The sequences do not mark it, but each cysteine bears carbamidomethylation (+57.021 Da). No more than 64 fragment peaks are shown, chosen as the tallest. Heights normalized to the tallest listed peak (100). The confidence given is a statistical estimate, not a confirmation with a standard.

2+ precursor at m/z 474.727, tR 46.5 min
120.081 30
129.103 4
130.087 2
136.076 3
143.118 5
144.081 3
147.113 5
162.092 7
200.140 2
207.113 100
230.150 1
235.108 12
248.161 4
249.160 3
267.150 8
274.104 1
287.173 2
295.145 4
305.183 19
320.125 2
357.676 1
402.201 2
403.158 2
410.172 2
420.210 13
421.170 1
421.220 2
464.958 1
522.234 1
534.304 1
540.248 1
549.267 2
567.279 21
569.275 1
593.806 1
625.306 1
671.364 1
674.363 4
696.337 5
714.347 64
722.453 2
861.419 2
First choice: SFFFDGTK (prob. 99%)
PTMs: none; Molecular formula: C46H61N9O13; Theoretical neutral mass: 947.4389 Da; Matched intensity: 88%; Cleavages seen: 7 of 7; Organism: Homo sapiens; Observed mass: 947.439 Da; Residues the ladder does not order: none
Peak labels: 147.113 is y1, 248.161 is y2, 305.183 is y3, 420.210 is y4, 567.279 is y5, 714.347 is y6, 357.676 is y6^2+, 861.419 is y7, 235.108 is b2, 129.103 is y1-H2O, 130.087 is y1-NH3, 230.150 is y2-H2O, 287.173 is y3-H2O, 402.201 is y4-H2O, 549.267 is y5-H2O, 696.337 is y6-H2O, 207.113 is a2, 267.150 is int(FF-CO), 274.104 is int(DGT), 295.145 is int(FF), 320.125 is int(FDG), 410.172 is int(FFD), 421.170 is int(FDGT), 120.081 is imm. F

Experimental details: Organism of origin: Homo sapiens. For these spectra the fragmentation method was HCD.